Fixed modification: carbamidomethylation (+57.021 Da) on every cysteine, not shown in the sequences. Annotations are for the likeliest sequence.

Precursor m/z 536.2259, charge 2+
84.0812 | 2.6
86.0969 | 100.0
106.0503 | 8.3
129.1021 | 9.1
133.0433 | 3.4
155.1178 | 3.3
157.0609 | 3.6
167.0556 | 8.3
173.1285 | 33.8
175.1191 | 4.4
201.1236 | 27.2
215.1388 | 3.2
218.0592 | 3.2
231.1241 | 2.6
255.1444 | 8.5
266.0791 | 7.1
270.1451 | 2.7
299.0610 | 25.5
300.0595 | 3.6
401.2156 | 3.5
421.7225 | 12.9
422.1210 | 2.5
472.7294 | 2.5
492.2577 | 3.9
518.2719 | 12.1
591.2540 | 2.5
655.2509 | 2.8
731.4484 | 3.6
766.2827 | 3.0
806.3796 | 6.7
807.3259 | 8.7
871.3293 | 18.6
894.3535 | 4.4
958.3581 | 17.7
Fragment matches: 106.0503 y1 +S, 266.0791 y2 +C, 655.2509 y6, 871.3293 y8 +SE, 958.3581 y9 +S, 201.1236 b2 +LS, 806.3796 b8, 591.2540 y6-64, 766.2827 y7-18, 807.3259 y8-64, 270.1451 b3-18, 173.1285 a2, 218.0592 internal GC, 84.0812 K-17 immonium, 86.0969 L/I immonium, 133.0433 C(cam) immonium
Candidates:
1) LSSEKGM[Oxidation]GCS [almost certain, 99%]
Modifications: oxidation on M7; Precursor mass error: +0.0 ppm; Cleavages seen: 5 of 9; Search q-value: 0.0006; Protein: Poly(rC)-binding protein 1 (PCBP1, Q15365)

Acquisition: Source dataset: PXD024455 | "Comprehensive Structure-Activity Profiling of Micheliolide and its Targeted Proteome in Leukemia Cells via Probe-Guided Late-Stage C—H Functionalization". The sample originates from Homo sapiens. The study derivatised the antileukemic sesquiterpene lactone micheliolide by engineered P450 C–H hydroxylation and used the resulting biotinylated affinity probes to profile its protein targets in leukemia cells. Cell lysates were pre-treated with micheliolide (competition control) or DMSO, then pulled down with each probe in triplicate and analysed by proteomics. Digestion of the proteins employed trypsin. Setup: Q Exactive Plus, HCD.